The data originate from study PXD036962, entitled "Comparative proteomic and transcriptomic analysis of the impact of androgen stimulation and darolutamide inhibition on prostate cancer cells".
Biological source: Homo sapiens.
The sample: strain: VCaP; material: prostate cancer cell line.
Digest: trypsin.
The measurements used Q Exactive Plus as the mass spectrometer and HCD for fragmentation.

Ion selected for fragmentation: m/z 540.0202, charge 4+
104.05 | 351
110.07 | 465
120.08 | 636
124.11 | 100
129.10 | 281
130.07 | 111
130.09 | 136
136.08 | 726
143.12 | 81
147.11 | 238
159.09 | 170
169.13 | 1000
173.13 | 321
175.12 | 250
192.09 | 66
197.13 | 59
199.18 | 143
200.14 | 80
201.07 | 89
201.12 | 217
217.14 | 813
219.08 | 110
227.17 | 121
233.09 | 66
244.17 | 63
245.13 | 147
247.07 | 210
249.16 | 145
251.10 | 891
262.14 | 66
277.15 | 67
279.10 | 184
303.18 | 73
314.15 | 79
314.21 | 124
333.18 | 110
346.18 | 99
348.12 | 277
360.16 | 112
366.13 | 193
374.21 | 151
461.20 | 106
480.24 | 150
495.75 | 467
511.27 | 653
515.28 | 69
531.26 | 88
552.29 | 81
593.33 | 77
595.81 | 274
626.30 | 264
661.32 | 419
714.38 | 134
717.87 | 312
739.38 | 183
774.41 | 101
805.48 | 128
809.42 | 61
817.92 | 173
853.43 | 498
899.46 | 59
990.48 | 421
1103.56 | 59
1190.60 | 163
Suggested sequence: IMDYSLLMSIHNIDHAQR
Assignment confidence: secure
Modifications: none; Chemical formula: C93H149N27O28S2; Calculated monoisotopic mass: 2156.0507 Da; Precursor error: +0.5 ppm; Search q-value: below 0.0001; Observed mass: 2156.052 Da
Interpreted peaks: y1 +R at 175.12; y2 +Q at 303.18; y3 +A at 374.21; y4 +H at 511.27; y5 +D at 626.30; y6 +I at 739.38; y7 +N at 853.43; y8 +H at 990.48; y8^2+ at 495.75; y9^2+ +I at 552.29; y10 +S at 1190.60; y10^2+ at 595.81; y11^2+ +M at 661.32; y12^2+ +L at 717.87; y13^2+ +L at 774.41; y14^2+ +S at 817.92; y15^2+ +Y at 899.46; b2 +IM at 245.13; b3 +D at 360.16; y14-17^2+ at 809.42; a2 at 217.14; internal SL-28 at 173.13; internal LL-28 at 199.18; internal MS-18 at 201.07; internal SL at 201.12; internal MS at 219.08; internal LL at 227.17; internal YS-18 at 233.09; internal MD at 247.07; internal YS at 251.10; internal DY at 279.10; internal SLL at 314.21; internal DYS-18 at 348.12; internal DYS at 366.13; immonium M at 104.05; immonium H at 110.07; immonium Y at 136.08